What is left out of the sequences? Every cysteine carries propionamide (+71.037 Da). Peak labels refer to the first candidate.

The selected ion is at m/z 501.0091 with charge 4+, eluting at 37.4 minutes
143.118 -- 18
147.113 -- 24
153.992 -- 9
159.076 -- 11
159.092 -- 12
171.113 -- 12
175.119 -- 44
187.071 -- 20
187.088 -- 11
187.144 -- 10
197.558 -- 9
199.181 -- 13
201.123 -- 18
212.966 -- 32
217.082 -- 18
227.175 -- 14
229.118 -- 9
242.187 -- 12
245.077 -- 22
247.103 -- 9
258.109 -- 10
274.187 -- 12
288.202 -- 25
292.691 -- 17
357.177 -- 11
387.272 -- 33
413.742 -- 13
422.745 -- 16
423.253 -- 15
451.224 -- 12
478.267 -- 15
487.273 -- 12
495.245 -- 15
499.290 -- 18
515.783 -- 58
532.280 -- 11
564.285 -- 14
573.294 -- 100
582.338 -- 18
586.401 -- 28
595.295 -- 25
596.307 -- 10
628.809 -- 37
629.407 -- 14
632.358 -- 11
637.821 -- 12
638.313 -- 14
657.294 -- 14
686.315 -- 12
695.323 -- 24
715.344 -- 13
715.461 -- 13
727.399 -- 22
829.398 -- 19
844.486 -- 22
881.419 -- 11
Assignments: int(GL-CO) = 143.118, int(EG-CO) = 159.076, int(GL) = 171.113, y1 = 175.119, int(EG) = 187.071, int(LD-CO) = 201.123, int(DE-CO) = 217.082, int(LD) = 229.118, b2 = 242.187, int(DE) = 245.077, int(AEG) = 258.109, y2 = 274.187, y3 = 387.272, y7-H2O^2 = 413.742, y7^2 = 422.745, y8-H2O^2 = 478.267, y8^2 = 487.273, b5 = 499.290, y9^2 = 515.783, y10-H2O^2 = 564.285, y10^2 = 573.294, y5 = 586.401, y11-H2O^2 = 628.809, y11^2 = 637.821, y12-H2O^2 = 686.315, y12^2 = 695.323, b7 = 727.399, y7 = 844.486
Assignment: LKAEGLDEDGEEEAKLVR, high, 99%
Elemental formula: C84H141N23O33 | Theoretical neutral mass: 2000.0062 Da | Matched intensity: 61% | Bond coverage: 12 of 17 | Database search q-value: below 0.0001 | Protein: LDL receptor related protein associated protein 1 (LRPAP1, A0A3Q1MD85) | Residues: 100-117 | Organism: Bos taurus | Measured neutral mass: 2000.007 Da

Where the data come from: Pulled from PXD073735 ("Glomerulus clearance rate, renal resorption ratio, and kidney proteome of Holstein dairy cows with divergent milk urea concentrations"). The biological material was derived from Bos taurus. Recorded for this sample: strain: German Holstein; material: kidney cortex and medulla; medium: total mixed ration, 15% crude protein. Proteolysis was carried out with trypsin. The mass spectrometer used for acquisition was Q Exactive HF.